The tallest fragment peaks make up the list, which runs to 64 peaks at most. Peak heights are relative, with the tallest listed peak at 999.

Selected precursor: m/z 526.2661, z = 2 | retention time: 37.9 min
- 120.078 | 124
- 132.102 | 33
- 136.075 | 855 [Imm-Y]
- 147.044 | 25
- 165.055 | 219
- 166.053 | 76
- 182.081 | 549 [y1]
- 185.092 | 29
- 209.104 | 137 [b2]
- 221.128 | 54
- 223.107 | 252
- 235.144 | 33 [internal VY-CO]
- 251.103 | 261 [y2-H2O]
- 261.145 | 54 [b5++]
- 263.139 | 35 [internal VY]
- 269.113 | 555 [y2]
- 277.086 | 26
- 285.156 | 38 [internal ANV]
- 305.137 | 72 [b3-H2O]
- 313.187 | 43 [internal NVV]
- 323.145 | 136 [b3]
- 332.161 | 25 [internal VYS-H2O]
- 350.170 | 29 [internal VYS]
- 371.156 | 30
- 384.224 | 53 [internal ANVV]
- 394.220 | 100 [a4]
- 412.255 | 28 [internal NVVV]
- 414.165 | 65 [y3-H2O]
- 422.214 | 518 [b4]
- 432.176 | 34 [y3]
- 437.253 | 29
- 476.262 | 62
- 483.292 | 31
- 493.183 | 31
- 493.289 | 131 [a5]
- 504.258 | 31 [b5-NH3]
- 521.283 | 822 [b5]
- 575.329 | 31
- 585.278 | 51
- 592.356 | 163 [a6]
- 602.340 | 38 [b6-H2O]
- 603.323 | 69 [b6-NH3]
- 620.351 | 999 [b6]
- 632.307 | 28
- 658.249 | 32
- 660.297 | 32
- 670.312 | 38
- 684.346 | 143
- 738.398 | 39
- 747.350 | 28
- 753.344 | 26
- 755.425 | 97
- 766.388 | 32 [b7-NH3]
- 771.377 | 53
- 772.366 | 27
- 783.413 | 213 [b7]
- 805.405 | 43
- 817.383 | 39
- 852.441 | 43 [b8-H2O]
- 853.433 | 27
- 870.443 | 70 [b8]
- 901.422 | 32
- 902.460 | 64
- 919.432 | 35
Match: HANVVVYSY (firm, 99%)
Molecular formula: C49H70N12O14 | Theoretical neutral mass: 1050.5134 Da | Precursor error: +4.0 ppm | Share of listed intensity explained: 77% | Measured neutral mass: 1050.518 Da

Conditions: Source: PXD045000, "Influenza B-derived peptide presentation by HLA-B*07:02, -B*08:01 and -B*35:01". Biological source: Homo sapiens. Conditions of this sample: strain: C1R.B*35:01; material: B-lymphoblastoid cells; genotype: transfected with HLA-B*35:01; treatment: uninfected; extract: HLA class I peptides immunopurified with W6/32 antibody; fraction: pool 4. Keep in mind that nobody digested this sample with a protease before measuring it. The measurements were made on Q Exactive.